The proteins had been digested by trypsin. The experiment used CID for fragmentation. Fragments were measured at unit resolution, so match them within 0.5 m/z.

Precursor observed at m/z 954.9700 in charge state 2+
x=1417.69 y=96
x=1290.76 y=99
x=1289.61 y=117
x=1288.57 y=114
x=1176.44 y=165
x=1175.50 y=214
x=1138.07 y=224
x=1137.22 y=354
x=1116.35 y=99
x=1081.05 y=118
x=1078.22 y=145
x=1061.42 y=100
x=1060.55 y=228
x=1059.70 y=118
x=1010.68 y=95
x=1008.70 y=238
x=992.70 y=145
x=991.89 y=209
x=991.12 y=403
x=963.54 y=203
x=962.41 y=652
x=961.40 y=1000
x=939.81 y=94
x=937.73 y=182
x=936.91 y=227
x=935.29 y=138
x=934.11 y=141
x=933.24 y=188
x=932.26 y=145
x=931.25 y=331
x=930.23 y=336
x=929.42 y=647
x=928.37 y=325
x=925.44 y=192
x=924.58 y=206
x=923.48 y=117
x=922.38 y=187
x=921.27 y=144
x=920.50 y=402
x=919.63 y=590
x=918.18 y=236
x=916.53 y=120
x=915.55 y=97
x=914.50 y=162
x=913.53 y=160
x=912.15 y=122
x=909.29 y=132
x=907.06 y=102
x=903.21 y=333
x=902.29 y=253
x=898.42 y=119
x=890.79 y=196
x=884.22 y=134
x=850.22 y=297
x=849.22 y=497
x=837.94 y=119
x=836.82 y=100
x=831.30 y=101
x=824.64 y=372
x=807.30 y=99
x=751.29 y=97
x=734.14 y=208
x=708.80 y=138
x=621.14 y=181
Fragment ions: y6+ (751.29) | y8+ (961.40) | y9+ (1060.55) | y10+ (1175.50) | y11+ (1288.57) | y12+ (1417.69) | b5+ (621.14) | b6+ (734.14) | b7+ (849.22) | b7-H2O+ (831.30) | b7+ isotope (850.22) | y8+ isotope (962.41) | y9+ isotope (1061.42) | y10+ isotope (1176.44) | y11+ isotope (1289.61)
Call: [Carbamidomethyl]-M[Oxidation]ESAELDVPIQSIFTR
Est. probability: 0.25
Runners-up: M[Oxidation]E[Carbamidomethyl]SAELDVPIQSIFTR (prob. 0.05)